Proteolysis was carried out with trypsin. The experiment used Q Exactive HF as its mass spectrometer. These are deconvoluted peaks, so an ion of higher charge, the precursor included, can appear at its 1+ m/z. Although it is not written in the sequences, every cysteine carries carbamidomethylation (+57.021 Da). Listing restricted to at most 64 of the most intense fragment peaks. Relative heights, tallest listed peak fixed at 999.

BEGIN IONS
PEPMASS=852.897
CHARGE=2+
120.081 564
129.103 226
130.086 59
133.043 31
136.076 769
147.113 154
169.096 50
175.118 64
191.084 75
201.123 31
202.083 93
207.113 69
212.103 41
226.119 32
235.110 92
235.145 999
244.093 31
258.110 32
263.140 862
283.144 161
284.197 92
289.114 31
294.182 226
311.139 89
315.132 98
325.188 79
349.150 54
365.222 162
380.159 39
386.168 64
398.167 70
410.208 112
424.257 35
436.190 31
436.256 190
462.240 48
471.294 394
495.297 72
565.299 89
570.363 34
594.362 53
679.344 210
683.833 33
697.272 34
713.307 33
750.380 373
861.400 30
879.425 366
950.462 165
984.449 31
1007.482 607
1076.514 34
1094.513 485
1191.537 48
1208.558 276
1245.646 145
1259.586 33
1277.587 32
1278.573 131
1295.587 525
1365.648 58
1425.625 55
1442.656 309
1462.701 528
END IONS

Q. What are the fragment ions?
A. a2 = 235.145, b2 = 263.140, immonium Y = 136.076, y10 = 1007.482, immonium F = 120.081, y13 = 1295.587, y11 = 1094.513, y7 = 750.380, y8 = 879.425, y14 = 1442.656, y12 = 1208.558, y2 = 294.182, y1-H2O = 129.103, y6 = 679.344, y4 = 436.256, y9 = 950.462, y3 = 365.222, YF-CO internal = 283.144, y1 = 147.113, y13-NH3 = 1278.573, b3 = 410.208, EAN internal = 315.132, SN internal = 202.083, FS internal = 235.110, y5 = 565.299, YF internal = 311.139, FS-CO internal = 207.113, AEAN internal = 386.168, y1-NH3 = 130.086, y14-NH3 = 1425.625, FSN internal = 349.150, y12-NH3 = 1191.537, y13-H2O = 1277.587, GAE internal = 258.110, NE internal = 244.093, SNS internal = 289.114

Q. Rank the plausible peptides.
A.
1. VYFSNSGAEANEAAFK - 99%

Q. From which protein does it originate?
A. Acetylornithine aminotransferase (argD2, A0ABY3ZAG6), residues 112 to 127.

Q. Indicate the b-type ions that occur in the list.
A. b2 and b3.

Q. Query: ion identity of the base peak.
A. That's a2 at m/z 235.145, in other words the first 2 residues (VY), charge 1+, minus CO.

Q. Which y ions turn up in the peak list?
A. y1, y2, y3, y4, y5, y6, y7, y8, y9, y10, y11, y12, y13 and y14.